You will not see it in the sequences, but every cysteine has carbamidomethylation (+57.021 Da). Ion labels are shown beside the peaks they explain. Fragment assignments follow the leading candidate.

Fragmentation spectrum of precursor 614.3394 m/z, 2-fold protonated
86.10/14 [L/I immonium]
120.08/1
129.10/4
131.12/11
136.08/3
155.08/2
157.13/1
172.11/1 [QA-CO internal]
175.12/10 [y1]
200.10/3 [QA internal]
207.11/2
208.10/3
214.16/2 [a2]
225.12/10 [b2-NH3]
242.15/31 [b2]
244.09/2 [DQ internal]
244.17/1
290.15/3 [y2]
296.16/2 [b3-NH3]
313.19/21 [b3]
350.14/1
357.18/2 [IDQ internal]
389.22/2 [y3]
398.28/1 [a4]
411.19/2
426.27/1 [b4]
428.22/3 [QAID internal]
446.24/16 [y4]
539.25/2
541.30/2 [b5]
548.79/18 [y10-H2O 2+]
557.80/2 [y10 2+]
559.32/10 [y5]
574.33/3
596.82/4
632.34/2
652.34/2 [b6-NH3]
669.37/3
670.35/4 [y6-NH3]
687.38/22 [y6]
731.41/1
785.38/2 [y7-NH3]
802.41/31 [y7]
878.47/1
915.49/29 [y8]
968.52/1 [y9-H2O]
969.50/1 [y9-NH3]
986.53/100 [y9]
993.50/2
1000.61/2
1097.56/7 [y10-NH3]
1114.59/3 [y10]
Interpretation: IQAIDQLGVDR
ID confidence: 0.50
Next best: IQALDQLGVDR 0.50

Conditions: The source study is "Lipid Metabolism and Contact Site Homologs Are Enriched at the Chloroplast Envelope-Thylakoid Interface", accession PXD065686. The specimen is from Lathyrus oleraceus. The study asks how lipids move from the chloroplast envelope to the thylakoid membrane, testing for direct membrane contacts. Pea chloroplast membranes were split into inner envelope and thylakoid fractions and then separated on continuous sucrose gradients. Serial gradient fractions were profiled by proteomics to find proteins enriched in an intermediate-density membrane population. The sample: material: chloroplast membrane fraction; extract: sucrose gradient membrane fraction, in-gel tryptic digest. The protease here was trypsin. The mass spectrometer used for acquisition was Orbitrap Eclipse.